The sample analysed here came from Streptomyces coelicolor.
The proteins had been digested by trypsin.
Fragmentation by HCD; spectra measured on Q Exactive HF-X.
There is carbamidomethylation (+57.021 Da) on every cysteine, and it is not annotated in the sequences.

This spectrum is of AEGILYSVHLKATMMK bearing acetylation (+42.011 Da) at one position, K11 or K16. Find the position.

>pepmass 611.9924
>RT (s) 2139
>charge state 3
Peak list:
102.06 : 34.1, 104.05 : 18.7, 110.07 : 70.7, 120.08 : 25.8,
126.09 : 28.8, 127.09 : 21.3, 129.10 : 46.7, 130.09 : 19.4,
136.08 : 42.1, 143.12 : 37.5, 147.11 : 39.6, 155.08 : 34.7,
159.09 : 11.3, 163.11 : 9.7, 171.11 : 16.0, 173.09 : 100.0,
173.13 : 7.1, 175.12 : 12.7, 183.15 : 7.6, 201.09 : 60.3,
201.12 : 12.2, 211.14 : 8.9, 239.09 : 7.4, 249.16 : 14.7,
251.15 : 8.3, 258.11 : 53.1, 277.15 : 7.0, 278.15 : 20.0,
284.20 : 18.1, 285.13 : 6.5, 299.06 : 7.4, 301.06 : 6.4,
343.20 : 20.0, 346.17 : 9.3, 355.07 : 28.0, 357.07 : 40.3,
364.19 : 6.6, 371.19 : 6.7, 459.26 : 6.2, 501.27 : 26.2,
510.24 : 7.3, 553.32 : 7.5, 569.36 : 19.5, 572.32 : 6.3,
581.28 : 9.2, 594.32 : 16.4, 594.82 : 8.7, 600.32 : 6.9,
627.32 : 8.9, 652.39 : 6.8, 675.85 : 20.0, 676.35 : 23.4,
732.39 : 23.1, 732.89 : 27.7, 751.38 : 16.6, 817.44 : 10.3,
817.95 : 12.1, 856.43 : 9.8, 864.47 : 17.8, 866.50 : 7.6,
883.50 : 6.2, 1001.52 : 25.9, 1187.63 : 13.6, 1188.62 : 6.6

The modification lies on K11, hence AEGILYSVHLK[Acetyl]ATMMK. The modification must be on K11, not on K16, to fit y1 at 147.11, y2 at 278.15 and y5 at 581.28.

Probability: 0.99
What each peak is: 173.09 [a2] | 110.07 [imm H] | 201.09 [b2] | 258.11 [b3] | 129.10 [y1-H2O] | 136.08 [imm Y] | 147.11 [y1] | 143.12 [imm K(ac)] | 102.06 [imm E] | 126.09 [imm K(ac)-NH3] | 732.89 [y12++ isotope] | 501.27 [y8++] | 1001.52 [y8] | 676.35 [y11++ isotope] | 732.39 [y12++] | 278.15 [y2] | 343.20 [a4] | 675.85 [y11++] | 130.09 [y1-NH3] | 104.05 [imm M] | 284.20 [internal LK[Acetyl]] | 864.47 [y7] | 751.38 [y6] | 594.32 [y10++] | 171.11 [internal GI] | 249.16 [internal LY-CO] | 1187.63 [y10] | 817.95 [y14++ isotope] | 817.44 [y14++] | 346.17 [internal LYS-H2O] | 581.28 [y5] | 251.15 [internal HL] | 510.24 [y4] | 277.15 [internal LY] | 371.19 [b4] | 364.19 [internal LYS]